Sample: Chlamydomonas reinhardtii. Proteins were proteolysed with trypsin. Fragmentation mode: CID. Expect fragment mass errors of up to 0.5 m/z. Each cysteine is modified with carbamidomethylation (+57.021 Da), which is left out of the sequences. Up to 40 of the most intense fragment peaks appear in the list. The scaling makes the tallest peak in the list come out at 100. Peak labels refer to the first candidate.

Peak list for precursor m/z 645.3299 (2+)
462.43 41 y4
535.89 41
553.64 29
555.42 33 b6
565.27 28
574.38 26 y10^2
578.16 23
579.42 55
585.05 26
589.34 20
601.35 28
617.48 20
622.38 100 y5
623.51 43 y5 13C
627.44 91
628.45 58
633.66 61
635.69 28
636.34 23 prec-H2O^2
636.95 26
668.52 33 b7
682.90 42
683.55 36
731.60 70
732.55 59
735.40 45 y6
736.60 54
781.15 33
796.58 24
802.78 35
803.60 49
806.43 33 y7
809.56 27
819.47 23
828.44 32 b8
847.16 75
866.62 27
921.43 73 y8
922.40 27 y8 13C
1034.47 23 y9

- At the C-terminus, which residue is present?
  Arginine, i.e. R.

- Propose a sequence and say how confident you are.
  1) AALLDAICGTER 0.99

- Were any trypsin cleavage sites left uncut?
  None were missed.

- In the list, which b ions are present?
  b6, b7 and b8.

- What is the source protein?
  Plastid lipid-associated protein/fibrillin conserved domain-containing protein (CHLRE_03g189300v5, A8IRT4), residues 85 to 96.

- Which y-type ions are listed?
  y4, y5, y6, y7, y8, y9 and y10.